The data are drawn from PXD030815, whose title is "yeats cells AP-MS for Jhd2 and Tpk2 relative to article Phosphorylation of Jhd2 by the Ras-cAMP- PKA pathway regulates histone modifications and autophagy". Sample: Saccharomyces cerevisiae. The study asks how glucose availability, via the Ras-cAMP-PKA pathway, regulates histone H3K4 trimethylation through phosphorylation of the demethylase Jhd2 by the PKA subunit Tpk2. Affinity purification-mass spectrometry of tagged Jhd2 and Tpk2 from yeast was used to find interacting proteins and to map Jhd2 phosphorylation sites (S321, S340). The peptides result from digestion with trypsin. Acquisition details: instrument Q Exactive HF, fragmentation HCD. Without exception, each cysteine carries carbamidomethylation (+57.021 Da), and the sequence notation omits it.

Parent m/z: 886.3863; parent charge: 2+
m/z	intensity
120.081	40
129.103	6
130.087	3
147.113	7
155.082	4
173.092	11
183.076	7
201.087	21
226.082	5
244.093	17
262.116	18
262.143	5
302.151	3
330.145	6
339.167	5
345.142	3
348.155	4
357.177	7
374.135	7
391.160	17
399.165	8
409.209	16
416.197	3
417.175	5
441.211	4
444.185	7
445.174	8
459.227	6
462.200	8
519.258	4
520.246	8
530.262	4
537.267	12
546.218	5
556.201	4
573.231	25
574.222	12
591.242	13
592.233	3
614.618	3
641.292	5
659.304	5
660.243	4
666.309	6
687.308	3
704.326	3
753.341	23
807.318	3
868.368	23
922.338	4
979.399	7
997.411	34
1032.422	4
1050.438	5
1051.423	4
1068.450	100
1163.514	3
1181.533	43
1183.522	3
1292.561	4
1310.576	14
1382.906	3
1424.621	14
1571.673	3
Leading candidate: EAFNEIAEDSEQFDK
ID confidence: 99%
Mods: none; Formula: C76H110N18O31; Calculated mass: 1770.7584 Da; Precursor mass error: -0.2 ppm; Explained intensity: 81%; Bonds covered: 13 of 14; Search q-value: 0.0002; Species: Saccharomyces cerevisiae; Neutral mass: 1770.758 Da; Stretches of unproven order: E1-A2
Ions assigned:
120.081	40	imm F
129.103	6	y1-H2O
130.087	3	y1-NH3
147.113	7	y1
155.082	4	none
173.092	11	a2
183.076	7	b2-H2O
201.087	21	b2
226.082	5	internal-NE-H2O
244.093	17	internal-NE
262.116	18	none
262.143	5	y2
302.151	3	none
330.145	6	b3-H2O
339.167	5	internal-NEI-H2O
345.142	3	internal-SEQ
348.155	4	b3
357.177	7	internal-NEI
374.135	7	none
391.160	17	internal-FNE
399.165	8	none
409.209	16	y3
416.197	3	none
417.175	5	none
441.211	4	none
444.185	7	b4-H2O
445.174	8	b4-NH3
459.227	6	none
462.200	8	b4
519.258	4	y4-H2O
520.246	8	y4-NH3
530.262	4	none
537.267	12	y4
546.218	5	none
556.201	4	none
573.231	25	b5-H2O
574.222	12	none
591.242	13	b5
592.233	3	none
614.618	3	none
641.292	5	none
659.304	5	none
660.243	4	none
666.309	6	y5
687.308	3	none
704.326	3	b6
753.341	23	y6
807.318	3	none
868.368	23	y7
922.338	4	none
979.399	7	y8-H2O
997.411	34	y8
1032.422	4	none
1050.438	5	y9-H2O
1051.423	4	y9-NH3
1068.450	100	y9
1163.514	3	y10-H2O
1181.533	43	y10
1183.522	3	none
1292.561	4	y11-H2O
1310.576	14	y11
1382.906	3	none
1424.621	14	y12
1571.673	3	none